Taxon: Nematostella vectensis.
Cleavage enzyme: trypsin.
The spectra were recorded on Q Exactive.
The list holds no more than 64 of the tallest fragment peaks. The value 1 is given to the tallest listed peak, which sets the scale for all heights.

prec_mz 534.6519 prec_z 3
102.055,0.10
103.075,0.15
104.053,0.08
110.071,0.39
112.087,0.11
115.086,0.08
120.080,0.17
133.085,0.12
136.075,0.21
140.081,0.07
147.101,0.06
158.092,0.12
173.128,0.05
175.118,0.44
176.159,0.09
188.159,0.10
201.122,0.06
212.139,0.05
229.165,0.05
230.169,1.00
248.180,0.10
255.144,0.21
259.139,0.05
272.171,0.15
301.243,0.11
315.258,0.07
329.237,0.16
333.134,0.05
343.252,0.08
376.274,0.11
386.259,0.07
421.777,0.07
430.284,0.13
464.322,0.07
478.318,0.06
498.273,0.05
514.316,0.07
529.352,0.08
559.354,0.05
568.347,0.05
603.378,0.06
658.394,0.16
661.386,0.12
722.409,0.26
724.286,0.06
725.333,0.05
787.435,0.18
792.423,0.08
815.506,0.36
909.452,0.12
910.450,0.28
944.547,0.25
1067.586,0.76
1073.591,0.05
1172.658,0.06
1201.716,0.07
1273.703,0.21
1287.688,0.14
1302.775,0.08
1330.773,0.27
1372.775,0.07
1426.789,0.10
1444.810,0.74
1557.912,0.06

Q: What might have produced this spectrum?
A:
1. [TMT6plex]-VTVEEWK[TMT6plex]PR - 0.99

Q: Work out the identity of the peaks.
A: 102.055 immonium E | 112.087 immonium R-17 | 158.092 y1-17 | 175.118 y1 | 230.169 tag ion | 255.144 y2-17 | 272.171 y2 | 301.243 a1 | 329.237 b1 | 430.284 b2 | 529.352 b3 | 658.394 b4 | 787.435 b5 | 815.506 y4 | 944.547 y5 | 1073.591 y6 | 1172.658 y7 | 1273.703 y8 | 1302.775 a7 | 1330.773 b7

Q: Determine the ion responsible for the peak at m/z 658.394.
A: The annotation at m/z 658.394 is b4, which stands for the first 4 residues (VTVE), charge 1+.

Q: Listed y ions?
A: y1, y2, y4, y5, y6, y7 and y8.